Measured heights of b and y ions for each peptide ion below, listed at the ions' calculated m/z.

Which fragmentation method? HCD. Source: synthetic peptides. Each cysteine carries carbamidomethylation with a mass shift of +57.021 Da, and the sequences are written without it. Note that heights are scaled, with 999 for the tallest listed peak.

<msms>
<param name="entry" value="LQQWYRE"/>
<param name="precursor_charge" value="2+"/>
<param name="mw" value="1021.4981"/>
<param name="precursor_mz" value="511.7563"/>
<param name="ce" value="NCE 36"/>
<masses>148.06 242.15 304.16 370.21 438.23 467.22 653.30 781.36 909.42</masses>
<heights>250 310 230 70 60 310 539 999 200</heights>
<assignment>"y1" "b2" "y2" "b3" "b6²⁺" "y3" "y4" "y5" "y6"</assignment>
</msms>

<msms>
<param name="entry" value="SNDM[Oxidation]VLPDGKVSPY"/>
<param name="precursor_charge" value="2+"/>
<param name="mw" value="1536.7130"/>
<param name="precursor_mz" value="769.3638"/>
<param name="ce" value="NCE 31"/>
<masses>182.08 202.08 279.13 317.11 366.17 464.14 563.21 650.35 676.30 765.38 862.43 975.51 1074.58 1172.56 1221.62 1259.59</masses>
<heights>10 70 969 260 250 360 290 130 130 40 999 280 70 80 20 110</heights>
<assignment>"y1" "b2" "y2" "b3" "y3" "b4" "b5" "y6" "b6" "y7" "y8" "y9" "y10" "b11" "y11" "b12"</assignment>
</msms>

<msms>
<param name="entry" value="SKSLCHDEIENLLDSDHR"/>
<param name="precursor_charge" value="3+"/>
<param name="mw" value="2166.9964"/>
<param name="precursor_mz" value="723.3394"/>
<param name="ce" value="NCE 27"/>
<masses>175.12 216.13 257.62 312.18 315.14 357.17 371.68 428.22 479.21 485.24 514.24 535.75 549.76 576.28 600.27 606.30 629.26 657.29 713.34 713.84 742.35 770.38 796.87 827.89 828.37 855.43 871.41 876.88 928.92 933.43 957.41 969.47 976.94 1070.49 1098.52 1199.54 1313.58</masses>
<heights>158 184 53 579 53 79 131 53 131 105 263 237 79 79 237 53 762 710 79 999 946 237 79 79 131 158 53 105 105 79 79 263 473 105 131 53 53</heights>
<assignment>"y1" "b2" "y4²⁺" "y2" "y5²⁺" "b6²⁺" "y6²⁺" "y7²⁺" "b8²⁺" "y8²⁺" "y4" "b9²⁺" "y9²⁺" "b5" "b10²⁺" "y10²⁺" "y5" "b11²⁺" "b6" "b12²⁺" "y6" "b13²⁺" "y13²⁺" "b14²⁺" "b7" "y7" "b15²⁺" "y14²⁺" "b16²⁺" "y15²⁺" "b8" "y8" "y16²⁺" "b9" "y9" "b10" "b11"</assignment>
</msms>

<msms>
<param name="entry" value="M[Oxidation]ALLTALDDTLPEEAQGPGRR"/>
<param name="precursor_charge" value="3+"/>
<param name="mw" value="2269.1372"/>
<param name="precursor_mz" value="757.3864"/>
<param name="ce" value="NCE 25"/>
<masses>175.12 219.08 332.16 445.25 546.30 548.78 617.33 655.84 713.36 770.87 827.41 862.93 913.46 970.00 1026.54 1062.06</masses>
<heights>10 260 430 80 30 30 20 110 90 180 270 440 999 849 280 80</heights>
<assignment>"y1" "b2" "b3" "b4" "b5" "y10²⁺" "b6" "y12²⁺" "y13²⁺" "y14²⁺" "y15²⁺" "y16²⁺" "y17²⁺" "y18²⁺" "y19²⁺" "y20²⁺"</assignment>
</msms>